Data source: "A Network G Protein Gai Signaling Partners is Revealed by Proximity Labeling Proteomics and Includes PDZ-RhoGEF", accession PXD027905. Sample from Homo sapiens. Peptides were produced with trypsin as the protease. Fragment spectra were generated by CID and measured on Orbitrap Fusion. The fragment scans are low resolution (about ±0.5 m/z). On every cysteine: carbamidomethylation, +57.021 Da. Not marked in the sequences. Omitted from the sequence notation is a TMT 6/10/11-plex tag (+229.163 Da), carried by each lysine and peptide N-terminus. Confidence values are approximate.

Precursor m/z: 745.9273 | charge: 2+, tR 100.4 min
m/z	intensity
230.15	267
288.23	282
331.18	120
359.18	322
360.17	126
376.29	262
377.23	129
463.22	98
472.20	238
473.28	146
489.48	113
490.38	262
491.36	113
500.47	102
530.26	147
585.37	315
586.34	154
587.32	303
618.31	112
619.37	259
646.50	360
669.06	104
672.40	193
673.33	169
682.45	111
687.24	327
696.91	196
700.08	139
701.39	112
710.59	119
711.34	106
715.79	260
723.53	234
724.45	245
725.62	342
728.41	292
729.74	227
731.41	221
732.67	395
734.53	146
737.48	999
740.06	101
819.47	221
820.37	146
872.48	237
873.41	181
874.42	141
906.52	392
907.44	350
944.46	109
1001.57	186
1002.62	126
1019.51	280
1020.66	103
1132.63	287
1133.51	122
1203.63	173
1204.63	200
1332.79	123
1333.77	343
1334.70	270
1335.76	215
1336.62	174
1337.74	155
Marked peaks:
m/z 331.18: a1
m/z 359.18: b1
m/z 376.29: y1
m/z 472.20: b2
m/z 490.38: y2
m/z 491.36: y2 iso1
m/z 585.37: b3
m/z 586.34: b3 iso1
m/z 619.37: y3
m/z 672.40: b4
m/z 731.41: y4-NH3
m/z 819.47: y5
m/z 820.37: y5 iso1
m/z 872.48: b6
m/z 906.52: y6
m/z 1001.57: b7
m/z 1002.62: b7 iso1
m/z 1019.51: y7
m/z 1020.66: y7 iso1
m/z 1132.63: y8
m/z 1133.51: y8 iso1
Peptide call: ELLSAEENK
Conf.: 0.99
Modified residues: only the fixed ones
Monoisotopic mass: 1489.8394 Da
Error: +0.5 ppm
Share of listed intensity explained: 33%
Bonds covered: 7 of 8
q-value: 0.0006
Source protein: SAFB-like transcription modulator (SLTM, Q9NWH9)
Taxon: Homo sapiens
Precursor neutral mass: 1489.840 Da
Order not shown by the fragments: A5-E6